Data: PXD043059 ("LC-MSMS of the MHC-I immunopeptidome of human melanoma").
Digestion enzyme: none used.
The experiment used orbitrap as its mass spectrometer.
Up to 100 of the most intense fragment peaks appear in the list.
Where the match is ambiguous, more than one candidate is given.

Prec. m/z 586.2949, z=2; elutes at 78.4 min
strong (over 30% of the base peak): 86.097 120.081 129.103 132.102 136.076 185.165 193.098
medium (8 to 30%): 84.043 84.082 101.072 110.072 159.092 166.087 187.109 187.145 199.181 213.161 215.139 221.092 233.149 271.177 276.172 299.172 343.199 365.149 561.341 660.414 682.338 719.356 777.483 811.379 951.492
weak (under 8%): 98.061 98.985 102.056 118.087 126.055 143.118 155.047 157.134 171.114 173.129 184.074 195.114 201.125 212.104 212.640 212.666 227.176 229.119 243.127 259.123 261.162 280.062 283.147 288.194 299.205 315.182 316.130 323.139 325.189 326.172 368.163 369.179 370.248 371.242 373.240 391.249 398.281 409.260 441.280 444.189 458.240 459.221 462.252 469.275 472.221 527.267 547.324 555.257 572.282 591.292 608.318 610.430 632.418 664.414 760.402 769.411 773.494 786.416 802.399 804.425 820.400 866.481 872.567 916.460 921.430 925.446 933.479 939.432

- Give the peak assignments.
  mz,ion
132.10,y1 +L
233.15,y2 +T
804.43,y6
951.49,y7 +F
221.09,b2 +GY
368.16,b3 +F
682.34,b5 +KW
811.38,b6 +E
939.43,b7 +Q
215.14,y2-H2O
343.20,y3-H2O
786.42,y6-H2O
933.48,y7-H2O
921.43,b7-H2O
193.10,a2
276.17,int(FK)
315.18,int(KW)
316.13,int(WE)
444.19,int(WEQ)
462.25,int(FKW)
572.28,int(KWEQ)
591.29,int(FKWE)
84.04,imm. E-H2O
84.08,imm. K-NH3
86.10,imm. L/I
101.07,imm. Q
102.06,imm. E
120.08,imm. F
136.08,imm. Y
159.09,imm. W

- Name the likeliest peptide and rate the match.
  {"GYFKWEQTL": "almost certain, 99%"}

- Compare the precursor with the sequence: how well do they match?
  Compared with the calculated m/z (586.2928), the error amounts to +3.7 ppm.

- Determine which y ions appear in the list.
  y1, y2, y6 and y7.